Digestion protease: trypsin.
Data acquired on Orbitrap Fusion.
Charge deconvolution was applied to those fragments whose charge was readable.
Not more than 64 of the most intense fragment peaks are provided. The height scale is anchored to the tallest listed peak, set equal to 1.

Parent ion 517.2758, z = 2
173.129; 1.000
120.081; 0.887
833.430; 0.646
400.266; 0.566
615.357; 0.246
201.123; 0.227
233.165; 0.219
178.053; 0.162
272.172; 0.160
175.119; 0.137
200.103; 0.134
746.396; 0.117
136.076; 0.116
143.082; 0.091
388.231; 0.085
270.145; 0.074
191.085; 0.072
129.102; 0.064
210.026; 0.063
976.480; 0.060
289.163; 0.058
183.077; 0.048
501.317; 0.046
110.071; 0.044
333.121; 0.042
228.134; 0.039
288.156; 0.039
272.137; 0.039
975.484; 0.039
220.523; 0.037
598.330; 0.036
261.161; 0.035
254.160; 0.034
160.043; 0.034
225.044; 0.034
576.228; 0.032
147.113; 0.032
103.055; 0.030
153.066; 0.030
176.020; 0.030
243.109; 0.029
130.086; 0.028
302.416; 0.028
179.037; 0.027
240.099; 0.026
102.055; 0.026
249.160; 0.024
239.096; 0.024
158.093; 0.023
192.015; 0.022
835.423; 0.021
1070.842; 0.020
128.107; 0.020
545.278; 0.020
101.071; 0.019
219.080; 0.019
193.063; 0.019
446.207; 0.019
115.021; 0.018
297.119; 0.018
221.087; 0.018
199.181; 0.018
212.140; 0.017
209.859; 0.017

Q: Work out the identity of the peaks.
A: y1 at 175.119, y2 at 289.163, y3 at 388.231, y4 at 501.317, y5 at 615.357, y6 at 746.396, y7 at 833.430, b2 at 201.123, b3 at 288.156, y1-NH3 at 158.093, y2-NH3 at 272.137, y5-NH3 at 598.330, b3-H2O at 270.145, a2 at 173.129, int SM-CO at 191.085, int SM at 219.080, int NL at 228.134, int SMN at 333.121, int LSMN at 446.207

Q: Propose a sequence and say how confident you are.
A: SLSMNLVNR (prob. 0.99)

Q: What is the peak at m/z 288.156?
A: Ion: b3. m/z: 288.156. Corresponds to the first 3 residues (SLS), charge 1+.

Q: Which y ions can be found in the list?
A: y1, y2, y3, y4, y5, y6 and y7.

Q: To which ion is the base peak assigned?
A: The peak at m/z 173.129 is assigned to a2, which represents the first 2 residues (SL), charge 1+, minus CO.